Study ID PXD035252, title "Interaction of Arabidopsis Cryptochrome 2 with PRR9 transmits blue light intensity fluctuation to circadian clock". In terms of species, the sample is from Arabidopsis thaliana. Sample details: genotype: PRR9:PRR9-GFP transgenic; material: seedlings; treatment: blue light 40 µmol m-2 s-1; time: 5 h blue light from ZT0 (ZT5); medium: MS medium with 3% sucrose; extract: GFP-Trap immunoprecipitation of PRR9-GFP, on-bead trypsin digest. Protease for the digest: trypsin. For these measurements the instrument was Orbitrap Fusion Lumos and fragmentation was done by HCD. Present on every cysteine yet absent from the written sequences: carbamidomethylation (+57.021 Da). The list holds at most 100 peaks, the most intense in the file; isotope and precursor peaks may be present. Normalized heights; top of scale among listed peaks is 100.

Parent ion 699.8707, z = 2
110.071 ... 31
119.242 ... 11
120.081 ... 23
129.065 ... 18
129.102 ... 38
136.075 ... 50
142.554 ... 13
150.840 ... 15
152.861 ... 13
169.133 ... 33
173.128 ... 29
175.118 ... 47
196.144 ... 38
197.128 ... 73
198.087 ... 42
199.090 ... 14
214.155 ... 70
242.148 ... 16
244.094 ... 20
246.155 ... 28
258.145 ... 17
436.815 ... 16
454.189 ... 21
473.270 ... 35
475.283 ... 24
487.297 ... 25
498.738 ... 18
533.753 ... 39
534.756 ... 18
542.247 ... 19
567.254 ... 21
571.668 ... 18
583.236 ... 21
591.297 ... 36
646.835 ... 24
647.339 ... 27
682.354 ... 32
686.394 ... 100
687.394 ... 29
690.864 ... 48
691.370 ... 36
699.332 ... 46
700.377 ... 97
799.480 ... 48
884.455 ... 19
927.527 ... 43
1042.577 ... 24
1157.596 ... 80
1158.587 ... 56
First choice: QIDDQIAQLQAR
Probability: 99%
Formula: C58H99N19O21 | Calculated mass: 1397.7263 Da | Explained intensity: 40% | Cleavages seen: 8 of 11 | Neutral mass: 1397.727 Da
Fragment annotation: 175.118 -> y1+, 214.155 -> a2+, 242.148 -> b2+, 244.094 -> internal DQ, 246.155 -> y2+, 454.189 -> b4-H2O+, 487.297 -> y4+, 583.236 -> b5-NH3+, 686.394 -> y6+, 687.394 -> y6+ 13C, 690.864 -> prec-H2O++, 691.370 -> prec-H2O++ 13C, 799.480 -> y7+, 927.527 -> y8+, 1042.577 -> y9+, 1157.596 -> y10+